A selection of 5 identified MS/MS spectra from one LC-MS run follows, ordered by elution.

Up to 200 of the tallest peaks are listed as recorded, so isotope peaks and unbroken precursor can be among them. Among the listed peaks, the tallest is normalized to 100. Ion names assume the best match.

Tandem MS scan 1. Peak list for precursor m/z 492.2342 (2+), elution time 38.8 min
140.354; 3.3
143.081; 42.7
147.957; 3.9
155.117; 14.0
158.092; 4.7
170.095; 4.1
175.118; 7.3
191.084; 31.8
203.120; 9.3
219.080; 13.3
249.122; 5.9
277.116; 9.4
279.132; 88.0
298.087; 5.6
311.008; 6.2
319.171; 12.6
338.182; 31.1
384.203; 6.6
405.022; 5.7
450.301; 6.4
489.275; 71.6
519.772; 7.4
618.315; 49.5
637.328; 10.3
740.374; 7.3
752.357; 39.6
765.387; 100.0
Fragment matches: y7 (765.387); y5 (489.275); y6 (618.315); a2 (191.084); b2 (219.080); y3 (319.171); int. FE (277.116); y1 (175.118); int. FE-CO (249.122); y1-NH3 (158.092)
Top hit: SMFEGIGSR - firm
Monoisotopic mass: 982.4542 Da | Error: -0.4 ppm | Termini: one end was not made by the enzyme

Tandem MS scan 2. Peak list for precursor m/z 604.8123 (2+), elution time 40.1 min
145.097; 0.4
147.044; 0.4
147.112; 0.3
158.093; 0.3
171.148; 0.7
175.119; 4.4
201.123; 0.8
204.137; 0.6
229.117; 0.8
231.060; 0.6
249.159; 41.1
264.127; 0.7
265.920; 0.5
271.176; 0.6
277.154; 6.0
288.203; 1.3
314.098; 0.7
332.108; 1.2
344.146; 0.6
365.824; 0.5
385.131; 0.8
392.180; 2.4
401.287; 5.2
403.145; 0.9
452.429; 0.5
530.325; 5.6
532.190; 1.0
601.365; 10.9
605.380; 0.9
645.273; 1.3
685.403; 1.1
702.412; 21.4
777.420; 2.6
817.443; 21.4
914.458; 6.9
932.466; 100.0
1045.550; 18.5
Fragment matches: y8 (932.466); a2 (249.159); y6 (702.412); y7 (817.443); y9 (1045.550); y5 (601.365); y8-H2O (914.458); b2 (277.154); y4 (530.325); y3 (401.287); y1 (175.119); b3 (392.180); y2 (288.203); int. DDT (332.108); int. DDTA (403.145); int. LD-CO (201.123); int. LD (229.117); int. DDT-H2O (314.098); y2-NH3 (271.176); int. DD (231.060); int. LDD (344.146); y1-NH3 (158.093)
Top hit: YLDDTAEIIR - firm
Monoisotopic mass: 1207.6085 Da | Error: +1.3 ppm | Termini: one end was not made by the enzyme

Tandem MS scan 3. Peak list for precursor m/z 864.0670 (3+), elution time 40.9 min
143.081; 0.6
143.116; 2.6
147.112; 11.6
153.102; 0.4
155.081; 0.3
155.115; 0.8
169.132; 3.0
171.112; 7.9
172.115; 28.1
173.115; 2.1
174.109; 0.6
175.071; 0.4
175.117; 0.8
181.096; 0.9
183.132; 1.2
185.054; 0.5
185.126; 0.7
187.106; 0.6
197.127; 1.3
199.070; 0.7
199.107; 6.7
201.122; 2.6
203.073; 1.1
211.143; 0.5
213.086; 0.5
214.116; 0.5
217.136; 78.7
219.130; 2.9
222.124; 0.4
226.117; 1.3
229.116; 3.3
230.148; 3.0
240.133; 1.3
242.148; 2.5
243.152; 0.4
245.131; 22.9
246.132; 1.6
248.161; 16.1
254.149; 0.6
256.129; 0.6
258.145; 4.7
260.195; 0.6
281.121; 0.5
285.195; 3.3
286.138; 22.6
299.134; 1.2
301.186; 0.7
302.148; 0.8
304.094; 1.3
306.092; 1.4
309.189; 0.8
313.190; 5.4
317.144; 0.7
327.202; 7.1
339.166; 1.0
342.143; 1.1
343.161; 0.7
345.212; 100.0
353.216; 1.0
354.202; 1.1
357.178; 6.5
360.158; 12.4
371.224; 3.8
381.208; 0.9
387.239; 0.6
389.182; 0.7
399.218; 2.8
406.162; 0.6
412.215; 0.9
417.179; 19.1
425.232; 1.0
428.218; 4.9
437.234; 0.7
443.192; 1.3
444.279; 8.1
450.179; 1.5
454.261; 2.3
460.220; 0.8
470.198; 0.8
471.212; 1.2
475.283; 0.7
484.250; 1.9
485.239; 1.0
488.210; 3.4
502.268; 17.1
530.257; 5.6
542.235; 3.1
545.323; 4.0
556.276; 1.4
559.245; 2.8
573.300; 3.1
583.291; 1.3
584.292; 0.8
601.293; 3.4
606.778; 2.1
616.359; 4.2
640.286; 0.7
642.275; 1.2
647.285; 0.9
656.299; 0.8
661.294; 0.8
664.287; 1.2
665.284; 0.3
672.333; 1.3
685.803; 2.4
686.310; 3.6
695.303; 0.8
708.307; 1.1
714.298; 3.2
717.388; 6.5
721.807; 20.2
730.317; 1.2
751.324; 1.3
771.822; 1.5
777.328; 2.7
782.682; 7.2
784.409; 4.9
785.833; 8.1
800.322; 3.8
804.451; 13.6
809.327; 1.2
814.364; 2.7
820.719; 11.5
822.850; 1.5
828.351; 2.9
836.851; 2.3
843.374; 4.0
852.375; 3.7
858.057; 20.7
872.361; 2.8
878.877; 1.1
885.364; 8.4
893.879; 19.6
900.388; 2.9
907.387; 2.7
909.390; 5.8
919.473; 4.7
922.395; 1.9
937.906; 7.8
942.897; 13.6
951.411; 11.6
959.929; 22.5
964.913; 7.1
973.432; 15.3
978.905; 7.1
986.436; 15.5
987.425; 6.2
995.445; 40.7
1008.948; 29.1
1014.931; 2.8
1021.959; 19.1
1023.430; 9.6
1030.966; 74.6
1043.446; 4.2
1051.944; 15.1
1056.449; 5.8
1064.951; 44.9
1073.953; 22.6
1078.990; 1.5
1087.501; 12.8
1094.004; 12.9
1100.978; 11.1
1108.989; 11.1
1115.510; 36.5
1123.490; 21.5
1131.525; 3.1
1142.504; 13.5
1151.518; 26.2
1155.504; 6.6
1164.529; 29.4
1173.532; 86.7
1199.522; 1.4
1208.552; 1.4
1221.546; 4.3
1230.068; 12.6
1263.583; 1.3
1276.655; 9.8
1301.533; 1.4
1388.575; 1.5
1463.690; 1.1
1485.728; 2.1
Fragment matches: y3 (345.212); y23^2 (1173.532); a2 (217.136); y20^2 (1030.966); y19^2 (995.445); y23-H2O^2 (1164.529); b2 (245.131); int. LDG (286.138); y18^2 (959.929); precursor-H2O^3 (858.057); b4 (417.179); y20-H2O^2 (1021.959); a5 (502.268); y2 (248.161); y19-H2O^2 (986.436); y8 (804.451); y21^2 (1087.501); y24^2 (1230.068); b3 (360.158); y1 (147.112); y18-NH3^2 (951.411); y4 (444.279); int. GL (171.112); y3-H2O (327.202); int. PT (199.107); int. DGLA (357.178); y17^2 (909.390); b5 (530.257); y9 (919.473); y24-NH3^2 (1221.546); y6 (616.359); y5 (545.323); y16-H2O^2 (843.374); y16^2 (852.375); b6 (601.293); int. LD (229.116); int. VP-CO (169.132); y2-H2O (230.148); y17-H2O^2 (900.388); int. IS (201.122); int. GL-CO (143.116); int. GLA (242.148); b2 iso1 (246.132); y21-NH3^2 (1078.990); y13 (1388.575); y12 (1301.533); y14^2 (751.324); b6-H2O (583.291); b7 (672.333); int. VP (197.127); y12-H2O^2 (642.275); int. TNT-H2O (299.134); b3-H2O (342.143); int. PT-H2O (181.096); b6-H2O iso1 (584.292); a4 (389.182); int. TNT (317.144); int. LA (185.126); int. AA (143.081); int. GLA iso1 (243.152)
Top hit: MLDGLAATNTTISDQTDSTATVPTK and a calcium ion in place of two protons (+37.947 Da), position not fixed by the fragments - good

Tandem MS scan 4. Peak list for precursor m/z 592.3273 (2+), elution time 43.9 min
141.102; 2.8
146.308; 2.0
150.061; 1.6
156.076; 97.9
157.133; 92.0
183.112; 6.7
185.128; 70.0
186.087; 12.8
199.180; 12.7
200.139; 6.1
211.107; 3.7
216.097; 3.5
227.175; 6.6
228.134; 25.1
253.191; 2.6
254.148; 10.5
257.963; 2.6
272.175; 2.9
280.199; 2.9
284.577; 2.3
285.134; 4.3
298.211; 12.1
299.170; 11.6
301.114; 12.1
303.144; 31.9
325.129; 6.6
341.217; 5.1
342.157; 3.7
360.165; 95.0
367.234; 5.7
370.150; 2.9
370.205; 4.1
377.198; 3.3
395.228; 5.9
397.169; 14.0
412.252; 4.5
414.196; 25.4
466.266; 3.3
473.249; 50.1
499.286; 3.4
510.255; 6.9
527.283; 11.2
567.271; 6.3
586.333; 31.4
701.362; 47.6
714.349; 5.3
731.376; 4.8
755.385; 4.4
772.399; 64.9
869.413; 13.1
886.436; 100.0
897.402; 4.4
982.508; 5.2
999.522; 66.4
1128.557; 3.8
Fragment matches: y8 (886.436); y1 (156.076); y3 (360.165); a2 (157.133); b2 (185.128); y9 (999.522); y7 (772.399); y4 (473.249); y6 (701.362); y2 (303.144); y5 (586.333); int. LNAD (414.196); int. LN (228.134); y8-NH3 (869.413); int. NA (186.087); int. LL-CO (199.180); b3 (298.211); int. NAD (301.114); int. LNA (299.170); int. LL (227.175); int. LN-CO (200.139); b4-NH3 (395.228); int. LLN (341.217); b4 (412.252); y2-H2O (285.134); y3-H2O (342.157); b5-NH3 (466.266); b3-H2O (280.199)
Top hit: ALLNADLIGFH - firm
Monoisotopic mass: 1182.6397 Da | Error: +0.3 ppm | Termini: one end was not made by the enzyme

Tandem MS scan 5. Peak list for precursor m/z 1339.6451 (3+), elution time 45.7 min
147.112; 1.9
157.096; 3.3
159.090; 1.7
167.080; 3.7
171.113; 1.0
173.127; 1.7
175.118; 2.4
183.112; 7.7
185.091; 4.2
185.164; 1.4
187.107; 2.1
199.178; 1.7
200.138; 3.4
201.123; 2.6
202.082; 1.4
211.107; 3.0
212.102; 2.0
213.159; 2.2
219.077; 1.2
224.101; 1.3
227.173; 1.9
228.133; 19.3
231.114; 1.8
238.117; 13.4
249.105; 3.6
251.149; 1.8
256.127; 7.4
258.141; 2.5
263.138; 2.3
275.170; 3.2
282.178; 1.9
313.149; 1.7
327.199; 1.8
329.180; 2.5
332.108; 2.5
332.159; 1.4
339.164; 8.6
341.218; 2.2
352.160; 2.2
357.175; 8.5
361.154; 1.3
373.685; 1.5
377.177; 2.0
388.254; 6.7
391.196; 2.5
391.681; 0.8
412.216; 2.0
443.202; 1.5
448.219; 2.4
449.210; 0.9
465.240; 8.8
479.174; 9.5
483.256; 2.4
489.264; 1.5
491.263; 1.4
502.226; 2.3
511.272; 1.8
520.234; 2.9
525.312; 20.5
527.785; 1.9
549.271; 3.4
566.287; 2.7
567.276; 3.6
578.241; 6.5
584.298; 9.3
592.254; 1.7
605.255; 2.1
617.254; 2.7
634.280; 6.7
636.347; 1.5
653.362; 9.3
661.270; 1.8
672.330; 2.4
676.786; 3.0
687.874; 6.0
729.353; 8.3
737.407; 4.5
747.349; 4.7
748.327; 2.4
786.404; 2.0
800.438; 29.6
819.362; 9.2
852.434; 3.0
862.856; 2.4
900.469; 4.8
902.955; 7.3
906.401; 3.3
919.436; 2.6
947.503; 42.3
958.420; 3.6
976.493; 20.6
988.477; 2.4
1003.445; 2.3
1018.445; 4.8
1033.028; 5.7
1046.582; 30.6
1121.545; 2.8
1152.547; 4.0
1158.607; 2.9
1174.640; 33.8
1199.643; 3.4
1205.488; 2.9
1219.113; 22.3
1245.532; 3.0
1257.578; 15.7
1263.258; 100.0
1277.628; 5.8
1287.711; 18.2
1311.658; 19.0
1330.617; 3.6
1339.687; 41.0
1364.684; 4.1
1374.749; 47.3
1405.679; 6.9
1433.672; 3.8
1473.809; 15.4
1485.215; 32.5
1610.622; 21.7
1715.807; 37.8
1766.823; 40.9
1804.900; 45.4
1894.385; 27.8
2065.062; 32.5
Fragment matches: y34^3 (1263.258); y11 (1374.749); y15 (1804.900); y7 (947.503); y31^2 (1766.823); y9 (1174.640); y17 (2065.062); y26^2 (1485.215); y8 (1046.582); y6 (800.438); y34^2 (1894.385); y21^2 (1219.113); y16^2 (976.493); y4 (525.312); b2 (228.133); y23^2 (1311.658); y10 (1287.711); y12 (1473.809); int. PSA-H2O (238.117); int. FTDD (479.174); b6 (584.298); y5 (653.362); b5-H2O (465.240); int. PSAT (357.175); b7-H2O (729.353); int. SL-H2O (183.112); int. PSA (256.127); y15^2 (902.955); int. PSATYN (634.280); y3 (388.254); y11^2 (687.874); y17^2 (1033.028); y12^2 (737.407); int. PS (185.091); int. PS-H2O (167.080); b6-NH3 (567.276); b9-NH3 (958.420); a2 (200.138); int. PS-CO (157.096); y2 (275.170); b2-NH3 (211.107); b12-NH3 (1245.532); y14^2 (852.434); int. PSATY (520.234); b6-H2O (566.287); int. SL (201.123); int. TDD (332.108); int. SLQ (329.180); y2-NH3 (258.141); b5 (483.256); int. LQV (341.218); int. VS (187.107); b4 (412.216); int. NP (212.102); y13-NH3^2 (786.404); y1 (147.112); int. II (227.173); int. HL (251.149); int. SL-CO (173.127); int. II-CO (199.178); int. DIIF (489.264); y5-NH3 (636.347)
Top hit: LNPSATYNNASEMNAGSDIIFTDDVSLQVFFQHLQK selected as M+2 - firm
Monoisotopic mass: 4013.9105 Da

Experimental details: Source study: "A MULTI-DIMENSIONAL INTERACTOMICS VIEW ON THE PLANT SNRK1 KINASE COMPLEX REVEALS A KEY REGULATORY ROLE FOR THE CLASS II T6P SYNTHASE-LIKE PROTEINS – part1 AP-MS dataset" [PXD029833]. Origin (species): Arabidopsis thaliana. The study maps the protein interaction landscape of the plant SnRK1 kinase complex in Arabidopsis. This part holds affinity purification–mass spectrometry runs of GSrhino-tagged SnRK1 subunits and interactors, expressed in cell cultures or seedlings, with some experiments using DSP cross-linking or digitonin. Proteins were proteolysed with trypsin.